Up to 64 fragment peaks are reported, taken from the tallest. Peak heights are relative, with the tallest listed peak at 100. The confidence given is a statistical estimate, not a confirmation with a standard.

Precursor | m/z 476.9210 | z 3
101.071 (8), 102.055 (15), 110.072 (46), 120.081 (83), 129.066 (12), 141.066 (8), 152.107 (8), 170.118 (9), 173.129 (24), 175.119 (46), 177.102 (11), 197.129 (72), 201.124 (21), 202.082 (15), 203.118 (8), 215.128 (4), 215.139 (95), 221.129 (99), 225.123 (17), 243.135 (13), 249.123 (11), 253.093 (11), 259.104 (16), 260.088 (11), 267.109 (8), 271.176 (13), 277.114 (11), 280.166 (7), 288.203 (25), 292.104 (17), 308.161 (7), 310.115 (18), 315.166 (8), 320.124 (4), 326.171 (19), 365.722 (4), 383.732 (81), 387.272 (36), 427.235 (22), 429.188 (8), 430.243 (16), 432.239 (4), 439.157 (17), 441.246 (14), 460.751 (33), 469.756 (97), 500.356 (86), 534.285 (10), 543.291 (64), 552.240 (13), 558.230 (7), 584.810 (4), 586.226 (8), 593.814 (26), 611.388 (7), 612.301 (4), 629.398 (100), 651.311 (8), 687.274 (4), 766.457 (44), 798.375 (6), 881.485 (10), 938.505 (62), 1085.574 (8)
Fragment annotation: 175.119: y1+, 288.203: y2+, 387.272: y3+, 500.356: y4+, 629.398: y5+, 766.457: y6+, 383.732: y6++, 881.485: y7+, 441.246: y7++, 938.505: y8+, 469.756: y8++, 1085.574: y9+, 543.291: y9++, 593.814: y10++, 243.135: b2+, 271.176: y2-NH3+, 611.388: y5-H2O+, 432.239: y7-H2O++, 460.751: y8-H2O++, 534.285: y9-H2O++, 584.810: y10-H2O++, 225.123: b2-H2O+, 326.171: b3-H2O+, 102.055: a1+, 215.139: a2+, 221.129: int(TF-CO), 249.123: int(TF), 253.093: int(DH), 267.109: int(HE), 310.115: int(GDH), 320.124: int(FGD), 439.157: int(GDHE), 110.072: H immonium, 120.081: F immonium
Top candidate: ELTFGDHELVIR
Assignment confidence: secure
Could also be: none
Modifications: none | Calculated mass: 1427.7409 Da | Mass error: +0.2 ppm | Intensity explained: 77% | Bonds covered: 10 of 11 | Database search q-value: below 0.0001 | From protein: Sodium/hydrogen exchanger 6 (Slc9a6, A1L3P4) | Residues: 665-676

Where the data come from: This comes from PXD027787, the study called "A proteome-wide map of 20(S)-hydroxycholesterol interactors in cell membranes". Organism(s): Mus musculus. Biotinylated probe pulldowns from NIH3T3 cell lysates; on-bead reduction, alkylation and trypsin digestion; C18 stage-tip desalting; TMT6/TMT10 labelling or label-free; Orbitrap Eclipse with real-time search and Q Exactive HF. Sample details: strain: NIH3T3; material: cell lysate; extract: biotinylated 20(S)-hydroxycholesterol probe pulldown. Digestion protease: trypsin. The fragmentation method was HCD.